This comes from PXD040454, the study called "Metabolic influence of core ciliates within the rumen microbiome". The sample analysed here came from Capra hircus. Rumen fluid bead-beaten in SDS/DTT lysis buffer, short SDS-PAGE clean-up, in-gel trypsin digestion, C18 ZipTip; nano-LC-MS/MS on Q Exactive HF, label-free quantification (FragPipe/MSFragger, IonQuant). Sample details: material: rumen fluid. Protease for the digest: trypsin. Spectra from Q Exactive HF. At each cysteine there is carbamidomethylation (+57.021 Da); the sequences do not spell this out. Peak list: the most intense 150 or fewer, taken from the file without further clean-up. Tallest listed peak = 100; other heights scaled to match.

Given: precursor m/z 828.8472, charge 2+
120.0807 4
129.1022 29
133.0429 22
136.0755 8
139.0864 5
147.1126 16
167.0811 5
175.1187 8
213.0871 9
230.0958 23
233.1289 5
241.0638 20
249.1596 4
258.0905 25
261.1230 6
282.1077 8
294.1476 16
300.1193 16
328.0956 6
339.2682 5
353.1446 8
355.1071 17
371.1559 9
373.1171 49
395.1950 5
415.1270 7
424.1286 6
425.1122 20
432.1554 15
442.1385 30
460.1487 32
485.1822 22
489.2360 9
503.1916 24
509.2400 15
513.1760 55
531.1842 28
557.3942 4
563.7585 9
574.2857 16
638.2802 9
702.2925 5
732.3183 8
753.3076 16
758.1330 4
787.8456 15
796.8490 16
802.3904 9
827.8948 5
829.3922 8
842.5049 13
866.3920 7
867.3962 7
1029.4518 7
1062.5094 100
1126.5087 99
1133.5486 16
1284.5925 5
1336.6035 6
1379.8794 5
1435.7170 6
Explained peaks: 147.1126 is y1 +K; 294.1476 is y2 +M(ox); 395.1950 is y3 +T; 509.2400 is y4 +N; 638.2802 is y5 +E; 753.3076 is y6 +D; 866.3920 is y7 +L; 1029.4518 is y8 +Y; 1126.5087 is y9 +P; 563.7585 is y9++; 258.0905 is b2 +CP; 373.1171 is b3 +D; 460.1487 is b4 +S; 531.1842 is b5 +A; 129.1022 is y1-H2O; 574.2857 is y5-CH4SO; 802.3904 is y7-CH4SO; 1062.5094 is y9-CH4SO; 1133.5486 is y10-CH4SO; 355.1071 is b3-H2O; 442.1385 is b4-H2O; 513.1760 is b5-H2O; 133.0429 is a1; 230.0958 is a2; 432.1554 is a4; 503.1916 is a5; 796.8490 is prec-CH4SO++; 213.0871 is internal PD; 233.1289 is internal PY-CO; 261.1230 is internal PY; 282.1077 is internal PDS-H2O; 300.1193 is internal PDS; 371.1559 is internal PDSA; 489.2360 is internal PYLD; 732.3183 is internal PYLDEN; 136.0755 is immonium Y; 867.3962 is y7 13C
Leading candidate: CPDSAPYLDENTM(ox)K - almost certain, 99%
Calculated monoisotopic mass: 1655.6807 Da | Matched intensity: 80% | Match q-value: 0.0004 | Source protein: VWFD domain-containing protein (A0A8C2NQE2) | Residues: 1010-1023 | Organism: Capra hircus | Residues the ladder does not order: C1-P2